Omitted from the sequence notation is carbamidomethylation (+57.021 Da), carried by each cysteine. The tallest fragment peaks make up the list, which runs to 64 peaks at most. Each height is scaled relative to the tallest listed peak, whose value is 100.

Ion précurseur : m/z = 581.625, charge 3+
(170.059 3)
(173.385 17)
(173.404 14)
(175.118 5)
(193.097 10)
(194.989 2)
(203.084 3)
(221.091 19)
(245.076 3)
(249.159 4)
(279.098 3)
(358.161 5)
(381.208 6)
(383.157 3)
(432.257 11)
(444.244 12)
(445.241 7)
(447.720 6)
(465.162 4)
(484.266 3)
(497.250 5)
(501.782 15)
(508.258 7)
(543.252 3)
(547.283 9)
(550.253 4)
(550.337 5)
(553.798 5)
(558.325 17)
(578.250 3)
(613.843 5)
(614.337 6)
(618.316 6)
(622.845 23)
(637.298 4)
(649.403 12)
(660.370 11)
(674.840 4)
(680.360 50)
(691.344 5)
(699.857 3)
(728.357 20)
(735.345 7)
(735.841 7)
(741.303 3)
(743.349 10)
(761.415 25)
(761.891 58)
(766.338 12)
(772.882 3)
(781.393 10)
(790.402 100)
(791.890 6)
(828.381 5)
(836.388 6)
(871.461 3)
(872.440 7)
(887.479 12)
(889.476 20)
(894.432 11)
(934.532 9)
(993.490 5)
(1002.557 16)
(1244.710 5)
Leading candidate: YGYDELLQTIDKER (99%)
Modified residues: none
Explained intensity: 65%
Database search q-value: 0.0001
Measured neutral mass: 1741.853 Da
Residues the ladder does not order: K12-E13
Ions assigned:
y13 2+: 790.402
y12 2+: 761.891
y11 2+: 680.360
y6: 761.415
y10 2+: 622.845
y7: 889.476
b2: 221.091
y9 2+: 558.325
y8: 1002.557
y8 2+: 501.782
y5: 660.370
y3: 432.257
y13-H2O 2+: 781.393
a2: 193.097
y4: 547.283
y7-NH3: 872.440
y7 2+: 445.241
y6 2+: 381.208
b7-H2O: 836.388
y10-NH3 2+: 614.337
y1: 175.118
y10-H2O 2+: 613.843
int(DEL): 358.161
int(GYDE): 465.162
y7-H2O: 871.461
b6: 741.303
b2-H2O: 203.084
int(YD): 279.098
int(DE): 245.076

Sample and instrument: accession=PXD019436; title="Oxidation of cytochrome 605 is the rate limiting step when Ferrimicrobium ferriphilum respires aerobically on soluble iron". The sample was obtained from Ferrimicrobium acidiphilum DSM 19497. Experimental condition: run type: fraction series; strain: DSM 19497; material: cells; fraction: basic reverse phase fraction 09. The digesting enzyme was trypsin. MS2 spectra: HCD, acquired on Orbitrap Fusion.